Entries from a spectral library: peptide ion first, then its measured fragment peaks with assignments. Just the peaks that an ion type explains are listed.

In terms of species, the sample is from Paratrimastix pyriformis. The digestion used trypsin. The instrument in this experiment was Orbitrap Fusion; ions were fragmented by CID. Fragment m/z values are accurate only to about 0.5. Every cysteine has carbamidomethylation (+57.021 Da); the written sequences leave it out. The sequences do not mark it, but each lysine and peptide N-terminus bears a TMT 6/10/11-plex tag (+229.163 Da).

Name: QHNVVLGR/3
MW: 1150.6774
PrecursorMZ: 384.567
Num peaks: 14
175.16 13 y1
232.20 6 y2
248.24 16 b2++
305.25 77 b3++
345.37 39 y3
354.78 100 b4++
358.26 8 b1
378.79 66 p-H2O+++
404.22 16 b5++
444.33 75 y4
445.30 12 y4 isotope
495.25 23 b2
543.31 16 y5
657.55 5 y6
Confidence in the match: 99%

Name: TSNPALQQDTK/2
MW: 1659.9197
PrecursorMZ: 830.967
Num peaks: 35
303.35 3 a1
331.29 8 b1
376.29 9 y1
400.22 2 b2-H2O
418.33 9 b2
477.32 91 y2
478.15 10 y2 isotope
504.26 10 a3
514.26 6 b3-H2O
532.35 40 b3
533.38 5 b3 isotope
565.42 2 y8++
592.29 16 y3
629.35 5 b4
683.38 3 b5-NH3
700.36 25 b5
701.36 2 b5 isotope
720.48 21 y4
785.54 7 a6
813.49 41 b6
821.80 25 p-H2O++
848.54 19 y5
941.62 23 b7
961.78 22 y6
1032.58 6 y7
1069.78 11 b8
1111.80 3 y8-H2O
1112.73 3 y8-NH3
1129.91 78 y8
1167.69 5 b9-NH3
1184.84 100 b9
1226.72 2 y9-NH3
1243.76 12 y9
1285.83 7 b10
1330.81 16 y10
Confidence in the match: 99%